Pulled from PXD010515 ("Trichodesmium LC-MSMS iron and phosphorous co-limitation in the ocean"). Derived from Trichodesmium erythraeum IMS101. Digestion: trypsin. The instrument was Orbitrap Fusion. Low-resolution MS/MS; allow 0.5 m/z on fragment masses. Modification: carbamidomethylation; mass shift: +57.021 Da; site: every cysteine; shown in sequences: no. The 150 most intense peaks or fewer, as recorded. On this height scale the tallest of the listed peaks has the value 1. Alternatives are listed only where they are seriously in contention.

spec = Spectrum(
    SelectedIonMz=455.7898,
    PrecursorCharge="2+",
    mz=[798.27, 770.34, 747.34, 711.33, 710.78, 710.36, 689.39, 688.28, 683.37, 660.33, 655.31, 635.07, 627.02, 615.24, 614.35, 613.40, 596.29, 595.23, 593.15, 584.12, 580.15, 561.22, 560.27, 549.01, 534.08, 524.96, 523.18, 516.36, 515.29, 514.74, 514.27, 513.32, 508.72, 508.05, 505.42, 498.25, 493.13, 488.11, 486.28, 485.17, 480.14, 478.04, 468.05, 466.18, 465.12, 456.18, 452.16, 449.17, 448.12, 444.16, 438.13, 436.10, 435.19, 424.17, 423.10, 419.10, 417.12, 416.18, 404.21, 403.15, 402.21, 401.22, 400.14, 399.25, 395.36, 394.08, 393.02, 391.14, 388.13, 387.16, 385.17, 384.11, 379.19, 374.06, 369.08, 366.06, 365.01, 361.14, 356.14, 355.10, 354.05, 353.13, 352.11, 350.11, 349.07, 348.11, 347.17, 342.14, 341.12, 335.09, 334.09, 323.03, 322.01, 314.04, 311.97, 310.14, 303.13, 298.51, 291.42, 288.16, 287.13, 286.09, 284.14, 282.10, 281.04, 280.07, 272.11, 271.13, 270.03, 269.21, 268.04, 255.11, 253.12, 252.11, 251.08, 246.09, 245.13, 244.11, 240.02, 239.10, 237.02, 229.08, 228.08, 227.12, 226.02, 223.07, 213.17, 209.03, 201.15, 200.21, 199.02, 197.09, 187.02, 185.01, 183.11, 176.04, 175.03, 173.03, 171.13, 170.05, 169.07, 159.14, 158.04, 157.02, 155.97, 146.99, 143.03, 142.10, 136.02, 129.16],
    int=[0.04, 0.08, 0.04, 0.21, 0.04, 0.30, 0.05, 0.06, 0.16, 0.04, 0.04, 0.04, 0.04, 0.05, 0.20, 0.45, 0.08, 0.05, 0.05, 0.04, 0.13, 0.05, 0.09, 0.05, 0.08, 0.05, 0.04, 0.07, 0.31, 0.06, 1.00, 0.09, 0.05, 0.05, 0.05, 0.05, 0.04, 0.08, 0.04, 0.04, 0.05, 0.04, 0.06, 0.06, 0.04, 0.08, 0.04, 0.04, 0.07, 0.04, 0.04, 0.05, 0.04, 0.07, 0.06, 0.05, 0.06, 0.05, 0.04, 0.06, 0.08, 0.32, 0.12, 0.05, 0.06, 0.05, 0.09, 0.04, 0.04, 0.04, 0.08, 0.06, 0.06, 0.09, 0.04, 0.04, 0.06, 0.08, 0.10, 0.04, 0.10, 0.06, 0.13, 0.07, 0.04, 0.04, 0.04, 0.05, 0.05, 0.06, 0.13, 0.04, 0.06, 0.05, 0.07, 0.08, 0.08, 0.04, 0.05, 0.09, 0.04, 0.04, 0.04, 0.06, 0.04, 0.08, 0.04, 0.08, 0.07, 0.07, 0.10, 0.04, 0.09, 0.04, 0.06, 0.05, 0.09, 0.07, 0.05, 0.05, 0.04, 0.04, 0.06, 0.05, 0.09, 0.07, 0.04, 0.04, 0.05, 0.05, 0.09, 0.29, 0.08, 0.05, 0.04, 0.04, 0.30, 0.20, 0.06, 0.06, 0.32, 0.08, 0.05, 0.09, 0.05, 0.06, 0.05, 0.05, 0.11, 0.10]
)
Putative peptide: EAPVLILR
Match probability: 99%
PTMs: none; Formula: C42H75N11O11; Monoisotopic mass: 909.5648 Da; Mass error: +0.3 ppm; Matched intensity: 26%; Protein match: RfaE bifunctional protein (Tery_3495, Q10YT9); Position in protein: 52-59; Protein's organism: Trichodesmium erythraeum; Measured neutral mass: 909.565 Da; Residues whose order the peaks leave open: E1-A2
Peak assignments: 157.02 [y1-H2O+], 173.03 [a2+], 175.03 [y1+], 271.13 [y2-NH3+], 280.07 [b3-H2O+], 288.16 [y2+], 401.22 [y3+], 402.21 [y3+ M+1], 514.27 [y4+], 613.40 [y5+], 614.35 [y5+ M+1], 710.36 [y6+]